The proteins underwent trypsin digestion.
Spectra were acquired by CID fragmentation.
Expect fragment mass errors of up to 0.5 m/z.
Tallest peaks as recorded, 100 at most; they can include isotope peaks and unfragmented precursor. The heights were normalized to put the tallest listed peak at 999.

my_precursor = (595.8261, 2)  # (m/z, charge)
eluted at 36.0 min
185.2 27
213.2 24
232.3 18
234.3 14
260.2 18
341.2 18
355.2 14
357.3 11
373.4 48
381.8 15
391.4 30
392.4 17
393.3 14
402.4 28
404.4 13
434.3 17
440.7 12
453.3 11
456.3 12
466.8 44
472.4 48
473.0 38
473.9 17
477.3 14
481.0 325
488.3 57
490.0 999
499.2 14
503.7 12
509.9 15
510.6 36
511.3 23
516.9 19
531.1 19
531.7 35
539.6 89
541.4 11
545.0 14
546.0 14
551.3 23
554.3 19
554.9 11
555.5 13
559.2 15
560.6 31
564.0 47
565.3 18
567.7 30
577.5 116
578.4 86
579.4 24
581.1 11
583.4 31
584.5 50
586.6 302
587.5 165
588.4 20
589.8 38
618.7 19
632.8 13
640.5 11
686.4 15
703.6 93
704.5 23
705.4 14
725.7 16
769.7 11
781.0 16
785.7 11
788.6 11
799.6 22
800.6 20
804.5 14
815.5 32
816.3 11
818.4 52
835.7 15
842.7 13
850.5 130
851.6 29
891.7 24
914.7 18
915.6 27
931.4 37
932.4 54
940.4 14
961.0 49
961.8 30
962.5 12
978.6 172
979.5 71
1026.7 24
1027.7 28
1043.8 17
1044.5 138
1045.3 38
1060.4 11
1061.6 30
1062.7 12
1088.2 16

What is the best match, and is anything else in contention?
LVQM(+15.99)NTDLIK
Reliability: 0.99

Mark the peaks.
185.2: a2 | 213.2: b2 | 373.4: y3 | 481.0: y8-H2O++ | 490.0: y8++ | 539.6: y9++ | 584.5: b5-H2O | 586.6: p-H2O++ | 703.6: y6 | 704.5: y6 isotope | 818.4: b7 | 850.5: y7 | 851.6: y7 isotope | 931.4: b8 | 978.6: y8 | 979.5: y8 isotope | 1026.7: b9-H2O | 1044.5: b9 | 1045.3: b9 isotope

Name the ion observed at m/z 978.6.
What appears at m/z 978.6 is y8, namely the last 8 residues (QMNTDLIK), charge 1+.

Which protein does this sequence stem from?
Methionine synthase (SAMN02745229_03604, A0A1M6DX32, Butyrivibrio fibrisolvens), residues 84 to 93.

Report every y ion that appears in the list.
y3, y6, y7, y8 and y9.

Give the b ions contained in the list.
b2, b7, b8 and b9.